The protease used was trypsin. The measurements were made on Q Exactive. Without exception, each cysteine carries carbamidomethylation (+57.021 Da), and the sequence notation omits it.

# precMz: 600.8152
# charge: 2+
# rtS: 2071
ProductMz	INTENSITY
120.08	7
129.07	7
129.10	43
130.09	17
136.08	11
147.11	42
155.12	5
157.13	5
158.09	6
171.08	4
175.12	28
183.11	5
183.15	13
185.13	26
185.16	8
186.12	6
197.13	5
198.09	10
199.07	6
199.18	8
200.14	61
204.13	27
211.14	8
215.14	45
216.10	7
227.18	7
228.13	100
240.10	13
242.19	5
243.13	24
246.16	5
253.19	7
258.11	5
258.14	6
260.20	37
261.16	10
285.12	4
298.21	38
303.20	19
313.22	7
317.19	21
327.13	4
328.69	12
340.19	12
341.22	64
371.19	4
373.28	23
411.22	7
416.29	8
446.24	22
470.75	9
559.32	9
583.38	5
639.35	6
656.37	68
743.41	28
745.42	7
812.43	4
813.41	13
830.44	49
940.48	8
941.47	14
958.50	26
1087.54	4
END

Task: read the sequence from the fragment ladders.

With a charge of 2+, the precursor at m/z 600.8152 amounts to 1199.616 Da as a neutral molecule.

y ladder, starting at 19.018 for water plus a proton, read from the C-terminus:
y1 175.12: +156.10 = R
y2 246.16: +71.04 = A
y3 317.19: +71.03 = A
y4 446.24: +129.05 = E
y5 559.32: +113.08 = L/I
y6 656.37: +97.05 = P
y7 743.41: +87.04 = S
y8 830.44: +87.03 = S
y9 958.50: +128.06 = Q
y10 1087.54: +129.04 = E
Delta mass, final y ion to intact peptide (MH+): 113.08 = L/I

b series, reading in from the N-terminus, initial value a proton (1.007):
b2 243.13: +242.12 = a gap, perhaps E + L/I, or K + N
b3 371.19: +128.06 = Q

LEQSSPIEAAR, calculated mass 1199.615 Da, is the peptide that was matched. These steps cannot tell L from I.

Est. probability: 99%
Peak annotations: 175.12 y1; 246.16 y2; 317.19 y3; 446.24 y4; 559.32 y5; 656.37 y6; 328.69 y6++; 743.41 y7; 830.44 y8; 958.50 y9; 1087.54 y10; 243.13 b2; 371.19 b3; 158.09 y1-NH3; 639.35 y6-NH3; 812.43 y8-H2O; 813.41 y8-NH3; 940.48 y9-H2O; 941.47 y9-NH3; 470.75 y9-H2O++; 215.14 a2; 340.19 internal PIE; 411.22 internal PIEA